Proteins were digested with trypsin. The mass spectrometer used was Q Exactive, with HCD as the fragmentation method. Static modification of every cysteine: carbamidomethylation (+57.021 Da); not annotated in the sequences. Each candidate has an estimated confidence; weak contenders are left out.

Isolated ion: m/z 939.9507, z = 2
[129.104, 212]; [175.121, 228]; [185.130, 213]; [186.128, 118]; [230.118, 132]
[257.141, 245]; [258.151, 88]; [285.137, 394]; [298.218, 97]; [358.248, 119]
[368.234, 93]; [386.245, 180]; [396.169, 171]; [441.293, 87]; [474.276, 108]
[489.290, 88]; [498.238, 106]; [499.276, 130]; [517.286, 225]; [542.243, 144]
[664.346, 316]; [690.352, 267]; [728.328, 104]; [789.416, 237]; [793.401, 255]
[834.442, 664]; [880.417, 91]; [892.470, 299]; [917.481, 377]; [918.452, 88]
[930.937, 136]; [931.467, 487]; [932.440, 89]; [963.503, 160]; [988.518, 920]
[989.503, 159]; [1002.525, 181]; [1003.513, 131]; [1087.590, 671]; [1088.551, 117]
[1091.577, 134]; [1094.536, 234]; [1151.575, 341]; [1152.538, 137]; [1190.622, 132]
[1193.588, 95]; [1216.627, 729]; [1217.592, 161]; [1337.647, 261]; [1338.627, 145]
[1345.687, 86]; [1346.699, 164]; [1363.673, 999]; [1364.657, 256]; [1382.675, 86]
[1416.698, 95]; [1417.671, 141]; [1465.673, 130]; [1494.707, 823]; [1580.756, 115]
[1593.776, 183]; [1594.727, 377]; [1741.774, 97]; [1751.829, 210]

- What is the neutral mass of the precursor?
  1877.887 Da, obtained as 2 × (m/z − 1.00728).

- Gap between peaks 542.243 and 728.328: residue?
  The spacing of 186.085 matches tryptophan (W), whose residue mass is 186.079.

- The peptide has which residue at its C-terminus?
  R, arginine.

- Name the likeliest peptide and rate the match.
  #1 HFEQWGTLTDCVVMR | secure, 99%

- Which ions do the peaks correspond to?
  y1 175.121, a2 257.141, b2 285.137, b3-H2O 396.169, b4 542.243, y5 664.346, b5 728.328, y7 880.417, p-H2O(2+) 930.937, y9 1094.536, y10 1151.575, y11 1337.647, y12 1465.673, y13 1594.727, y14 1741.774